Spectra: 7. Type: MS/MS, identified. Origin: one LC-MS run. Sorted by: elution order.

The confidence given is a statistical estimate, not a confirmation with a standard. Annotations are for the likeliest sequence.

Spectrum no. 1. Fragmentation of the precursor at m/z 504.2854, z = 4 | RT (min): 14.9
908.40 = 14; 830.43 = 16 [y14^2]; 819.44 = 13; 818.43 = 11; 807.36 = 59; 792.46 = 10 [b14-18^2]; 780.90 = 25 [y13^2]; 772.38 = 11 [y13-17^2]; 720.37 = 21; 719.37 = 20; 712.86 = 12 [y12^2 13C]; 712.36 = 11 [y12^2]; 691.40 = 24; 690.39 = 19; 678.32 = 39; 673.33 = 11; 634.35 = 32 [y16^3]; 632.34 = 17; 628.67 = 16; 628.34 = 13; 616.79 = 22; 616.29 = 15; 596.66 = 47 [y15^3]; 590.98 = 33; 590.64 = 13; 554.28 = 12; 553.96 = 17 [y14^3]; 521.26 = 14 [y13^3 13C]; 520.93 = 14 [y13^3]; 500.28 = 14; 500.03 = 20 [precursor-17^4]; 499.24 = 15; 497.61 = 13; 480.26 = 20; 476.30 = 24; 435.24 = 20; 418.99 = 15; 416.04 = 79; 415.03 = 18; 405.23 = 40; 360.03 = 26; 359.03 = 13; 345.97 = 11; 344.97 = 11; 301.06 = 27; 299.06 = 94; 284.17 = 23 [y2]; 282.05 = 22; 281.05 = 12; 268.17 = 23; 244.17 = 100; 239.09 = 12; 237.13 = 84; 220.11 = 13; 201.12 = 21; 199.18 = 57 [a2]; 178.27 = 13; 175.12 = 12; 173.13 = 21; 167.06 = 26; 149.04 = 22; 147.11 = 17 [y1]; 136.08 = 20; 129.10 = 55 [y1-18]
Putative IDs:
#1 LIKVHLDKAQQNNVEHK (fairly confident)
Formula: C88H148N28O26
Calculated monoisotopic mass: 2013.1120 Da
Stretches of unproven order: L6-E15

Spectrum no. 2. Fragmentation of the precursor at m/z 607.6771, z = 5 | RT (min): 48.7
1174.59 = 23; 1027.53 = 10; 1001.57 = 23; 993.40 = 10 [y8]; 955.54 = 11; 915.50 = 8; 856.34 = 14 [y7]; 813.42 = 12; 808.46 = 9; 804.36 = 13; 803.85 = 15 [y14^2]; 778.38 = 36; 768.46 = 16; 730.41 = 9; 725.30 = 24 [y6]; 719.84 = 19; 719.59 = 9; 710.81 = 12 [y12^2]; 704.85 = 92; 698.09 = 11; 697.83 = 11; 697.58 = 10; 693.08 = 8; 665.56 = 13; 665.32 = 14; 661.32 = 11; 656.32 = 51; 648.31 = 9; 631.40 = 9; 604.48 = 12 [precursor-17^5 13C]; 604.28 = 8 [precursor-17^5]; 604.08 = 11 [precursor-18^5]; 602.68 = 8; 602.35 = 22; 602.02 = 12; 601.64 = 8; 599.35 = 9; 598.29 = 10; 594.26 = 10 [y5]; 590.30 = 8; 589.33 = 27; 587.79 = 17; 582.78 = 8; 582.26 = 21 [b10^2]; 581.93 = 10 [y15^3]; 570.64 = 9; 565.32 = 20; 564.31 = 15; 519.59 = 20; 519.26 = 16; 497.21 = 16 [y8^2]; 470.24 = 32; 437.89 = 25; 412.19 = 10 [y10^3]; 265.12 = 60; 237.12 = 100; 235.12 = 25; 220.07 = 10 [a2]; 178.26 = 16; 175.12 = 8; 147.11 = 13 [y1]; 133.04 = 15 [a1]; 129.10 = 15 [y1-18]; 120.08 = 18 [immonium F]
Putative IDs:
#1 C(cam)SEAFVREPSKHSVGELQHMMAEC(cam)SK (fairly confident)
Formula: C125H200N38O42S4
Calculated monoisotopic mass: 3033.3565 Da
Stretches of unproven order: C1-S10, S13-V14, G15-E16, L17-Q18, A22-S25
Looks chimeric with: TYFPHFDVSHGSAQVK, 3+, precursor 607.30. Ions: 265.12 is b2 | 589.33 is y6 | 813.42 is y8 | 1027.53 is y10 | 1174.59 is y11

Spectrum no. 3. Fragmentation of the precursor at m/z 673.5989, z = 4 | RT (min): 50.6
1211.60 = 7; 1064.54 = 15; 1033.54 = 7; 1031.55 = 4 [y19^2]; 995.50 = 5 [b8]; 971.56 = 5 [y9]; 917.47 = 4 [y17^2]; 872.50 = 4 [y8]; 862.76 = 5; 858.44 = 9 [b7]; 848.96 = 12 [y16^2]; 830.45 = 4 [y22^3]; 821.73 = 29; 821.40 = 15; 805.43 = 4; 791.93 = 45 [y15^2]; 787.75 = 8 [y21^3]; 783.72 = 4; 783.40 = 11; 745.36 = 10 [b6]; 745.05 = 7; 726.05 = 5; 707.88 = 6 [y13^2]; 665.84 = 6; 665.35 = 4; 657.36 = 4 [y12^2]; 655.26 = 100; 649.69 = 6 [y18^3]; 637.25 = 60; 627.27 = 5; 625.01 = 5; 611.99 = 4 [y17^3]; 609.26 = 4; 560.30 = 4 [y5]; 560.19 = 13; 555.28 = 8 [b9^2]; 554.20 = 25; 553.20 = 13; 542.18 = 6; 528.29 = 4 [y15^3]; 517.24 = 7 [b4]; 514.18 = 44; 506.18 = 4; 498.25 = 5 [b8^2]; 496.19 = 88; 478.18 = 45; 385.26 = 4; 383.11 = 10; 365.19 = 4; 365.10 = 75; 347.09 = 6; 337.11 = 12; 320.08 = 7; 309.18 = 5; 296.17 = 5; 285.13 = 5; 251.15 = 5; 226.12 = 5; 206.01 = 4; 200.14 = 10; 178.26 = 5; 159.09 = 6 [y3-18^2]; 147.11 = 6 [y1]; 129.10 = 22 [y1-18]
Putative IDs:
#1 SDKWIDIHNPATNEVVGRVPQSTK (confident)
Formula: C117H187N35O38
Calculated monoisotopic mass: 2690.3776 Da
Stretches of unproven order: S1-D2, P10-A11, N13-V15, G17-V19, P20-T23

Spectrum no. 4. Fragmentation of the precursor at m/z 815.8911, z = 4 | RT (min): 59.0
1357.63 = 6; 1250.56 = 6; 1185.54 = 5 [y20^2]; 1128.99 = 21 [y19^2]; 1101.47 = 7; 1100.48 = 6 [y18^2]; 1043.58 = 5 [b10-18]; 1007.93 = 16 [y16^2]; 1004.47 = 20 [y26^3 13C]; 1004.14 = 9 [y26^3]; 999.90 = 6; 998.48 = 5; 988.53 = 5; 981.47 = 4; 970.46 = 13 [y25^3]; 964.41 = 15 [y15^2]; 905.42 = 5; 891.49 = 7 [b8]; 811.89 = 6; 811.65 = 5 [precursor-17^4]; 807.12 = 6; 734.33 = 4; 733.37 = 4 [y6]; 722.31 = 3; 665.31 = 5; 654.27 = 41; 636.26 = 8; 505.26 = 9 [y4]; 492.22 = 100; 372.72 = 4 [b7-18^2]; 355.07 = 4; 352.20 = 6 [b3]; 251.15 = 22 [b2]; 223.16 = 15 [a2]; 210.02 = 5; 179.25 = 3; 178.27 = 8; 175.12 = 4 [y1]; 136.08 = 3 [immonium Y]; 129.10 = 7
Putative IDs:
#1 HLTPVTLELGGKSPC(cam)YIDRDC(cam)DLDVAC(cam)R (fairly confident)
Formula: C137H222N40O46S3
Calculated monoisotopic mass: 3259.5424 Da
Stretches of unproven order: H1-L2, P4-E8, G11-K12, P14-D22, L23-D24, V25-C27

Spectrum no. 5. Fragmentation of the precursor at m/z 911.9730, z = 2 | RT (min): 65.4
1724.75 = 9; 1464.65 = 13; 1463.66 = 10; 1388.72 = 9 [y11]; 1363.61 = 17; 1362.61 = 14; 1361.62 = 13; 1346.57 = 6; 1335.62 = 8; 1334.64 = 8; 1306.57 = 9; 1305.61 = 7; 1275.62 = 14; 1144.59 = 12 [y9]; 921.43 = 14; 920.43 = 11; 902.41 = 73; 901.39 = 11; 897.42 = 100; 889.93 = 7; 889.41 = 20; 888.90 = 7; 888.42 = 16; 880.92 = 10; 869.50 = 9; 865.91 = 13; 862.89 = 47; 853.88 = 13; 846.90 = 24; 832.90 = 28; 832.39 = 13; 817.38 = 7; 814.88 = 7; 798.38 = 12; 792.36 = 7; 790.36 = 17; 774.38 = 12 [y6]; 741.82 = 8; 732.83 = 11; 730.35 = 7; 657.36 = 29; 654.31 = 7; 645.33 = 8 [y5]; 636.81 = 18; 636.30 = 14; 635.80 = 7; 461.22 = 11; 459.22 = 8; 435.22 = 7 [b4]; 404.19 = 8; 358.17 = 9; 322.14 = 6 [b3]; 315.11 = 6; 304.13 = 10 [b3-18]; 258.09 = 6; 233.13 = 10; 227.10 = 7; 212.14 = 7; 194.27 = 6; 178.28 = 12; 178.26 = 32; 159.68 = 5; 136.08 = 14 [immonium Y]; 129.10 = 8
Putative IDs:
#1 ASYILMEKIEPEPFR (fairly confident)
Formula: C84H131N19O24S
Calculated monoisotopic mass: 1821.9335 Da
Stretches of unproven order: A1-Y3, L5-M6, E7-I9, P11-R15

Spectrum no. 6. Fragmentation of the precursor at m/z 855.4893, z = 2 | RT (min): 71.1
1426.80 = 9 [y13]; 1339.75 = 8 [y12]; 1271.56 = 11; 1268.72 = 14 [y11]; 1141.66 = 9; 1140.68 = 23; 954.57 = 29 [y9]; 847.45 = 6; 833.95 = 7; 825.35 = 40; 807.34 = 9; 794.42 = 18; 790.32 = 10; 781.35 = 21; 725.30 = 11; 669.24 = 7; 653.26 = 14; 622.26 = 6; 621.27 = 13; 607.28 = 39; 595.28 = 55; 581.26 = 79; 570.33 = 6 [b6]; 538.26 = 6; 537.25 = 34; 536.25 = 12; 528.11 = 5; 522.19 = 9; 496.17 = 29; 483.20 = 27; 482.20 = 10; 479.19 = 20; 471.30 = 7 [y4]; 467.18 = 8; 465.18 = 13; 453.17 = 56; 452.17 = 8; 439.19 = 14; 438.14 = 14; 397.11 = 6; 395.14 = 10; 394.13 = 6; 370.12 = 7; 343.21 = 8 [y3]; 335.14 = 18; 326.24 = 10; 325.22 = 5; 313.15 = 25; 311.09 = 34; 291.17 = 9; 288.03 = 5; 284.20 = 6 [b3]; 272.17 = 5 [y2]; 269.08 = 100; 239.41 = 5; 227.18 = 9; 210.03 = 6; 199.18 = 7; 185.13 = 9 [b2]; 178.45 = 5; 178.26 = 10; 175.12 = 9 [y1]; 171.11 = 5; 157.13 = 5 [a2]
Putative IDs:
#1 ALVSAQWVAEALKAPR (fairly confident)
Formula: C78H128N22O21
Calculated monoisotopic mass: 1708.9624 Da
Stretches of unproven order: A1-L2, V8-L12

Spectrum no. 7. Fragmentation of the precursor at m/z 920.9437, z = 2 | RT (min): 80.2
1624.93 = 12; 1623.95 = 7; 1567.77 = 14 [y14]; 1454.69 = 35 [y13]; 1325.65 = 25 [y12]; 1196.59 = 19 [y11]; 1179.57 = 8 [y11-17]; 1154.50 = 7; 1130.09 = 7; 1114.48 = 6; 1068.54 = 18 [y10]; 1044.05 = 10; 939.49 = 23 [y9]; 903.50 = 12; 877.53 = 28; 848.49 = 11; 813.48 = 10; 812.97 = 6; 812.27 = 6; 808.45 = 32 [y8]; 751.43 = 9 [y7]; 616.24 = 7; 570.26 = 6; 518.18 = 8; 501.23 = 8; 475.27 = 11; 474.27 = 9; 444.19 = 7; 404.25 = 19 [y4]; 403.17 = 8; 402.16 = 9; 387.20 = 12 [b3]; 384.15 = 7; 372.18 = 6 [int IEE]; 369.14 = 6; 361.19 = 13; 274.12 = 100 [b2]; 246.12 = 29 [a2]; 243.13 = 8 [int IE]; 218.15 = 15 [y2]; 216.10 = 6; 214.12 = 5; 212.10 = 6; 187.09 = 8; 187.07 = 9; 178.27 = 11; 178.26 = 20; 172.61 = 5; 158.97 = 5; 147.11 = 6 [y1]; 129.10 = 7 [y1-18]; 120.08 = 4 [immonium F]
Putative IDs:
#1 SWIEEQEMGSFLSVAK (confident)
Formula: C82H125N19O27S
Calculated monoisotopic mass: 1839.8713 Da
Stretches of unproven order: S1-W2, S10-L12, S13-V14

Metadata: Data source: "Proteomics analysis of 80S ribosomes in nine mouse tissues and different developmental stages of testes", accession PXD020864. Sample source (organism): Mus musculus. Sample conditions: material: kidney; time: adult; extract: 80S ribosome (monosome) proteins. The enzyme used for digestion was trypsin. Spectra from Orbitrap Fusion Lumos, fragmentation method HCD.